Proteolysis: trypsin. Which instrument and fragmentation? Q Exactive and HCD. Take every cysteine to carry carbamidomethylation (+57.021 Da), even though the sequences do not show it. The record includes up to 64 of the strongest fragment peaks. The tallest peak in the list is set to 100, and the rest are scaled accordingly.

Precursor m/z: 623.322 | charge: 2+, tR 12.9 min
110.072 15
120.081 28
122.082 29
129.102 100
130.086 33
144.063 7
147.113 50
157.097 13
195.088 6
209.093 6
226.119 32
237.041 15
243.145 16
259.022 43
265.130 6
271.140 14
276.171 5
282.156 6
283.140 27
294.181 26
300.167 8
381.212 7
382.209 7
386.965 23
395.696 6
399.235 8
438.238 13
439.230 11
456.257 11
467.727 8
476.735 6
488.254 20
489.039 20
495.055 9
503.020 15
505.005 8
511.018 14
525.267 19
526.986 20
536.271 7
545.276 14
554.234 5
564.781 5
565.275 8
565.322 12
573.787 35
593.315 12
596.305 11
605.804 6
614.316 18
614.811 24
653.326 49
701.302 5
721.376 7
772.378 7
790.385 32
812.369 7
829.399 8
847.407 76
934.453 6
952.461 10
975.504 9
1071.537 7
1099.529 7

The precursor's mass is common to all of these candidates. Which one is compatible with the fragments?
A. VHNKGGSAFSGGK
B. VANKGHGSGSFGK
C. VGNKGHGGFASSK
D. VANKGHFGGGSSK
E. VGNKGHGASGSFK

E, namely VGNKGHGASGSFK. How many b and y ions match? 5 for A, 4 for B, 16 for C, 3 for D and 23 for E.

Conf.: 99%
Peak assignments: 110.07 = imm. H | 120.08 = imm. F | 129.10 = a2 | 130.09 = y1-NH3 | 147.11 = y1 | 157.10 = b2 | 195.09 = int. GH | 243.15 = a3 | 271.14 = b3 | 276.17 = y2-H2O | 294.18 = y2 | 300.17 = int. GNK | 381.21 = y3 | 382.21 = b4-NH3 | 395.70 = y8(2+) | 399.24 = b4 | 438.24 = y4 | 439.23 = b5-NH3 | 456.26 = b5 | 467.73 = b11-H2O(2+) | 476.74 = b11(2+) | 488.25 = y10(2+) | 525.27 = y5 | 536.27 = y11-H2O(2+) | 545.28 = y11(2+) | 564.78 = y12-H2O(2+) | 565.28 = y12-NH3(2+) | 565.32 = a6 | 573.79 = y12(2+) | 593.32 = b6 | 596.31 = y6 | 614.32 = precursor-H2O(2+) | 614.81 = precursor-NH3(2+) | 653.33 = y7 | 721.38 = b8 | 772.38 = y8-H2O | 790.39 = y8 | 829.40 = y9-H2O | 847.41 = y9 | 934.45 = b11-H2O | 952.46 = b11 | 975.50 = y10 | 1071.54 = y11-H2O | 1099.53 = b12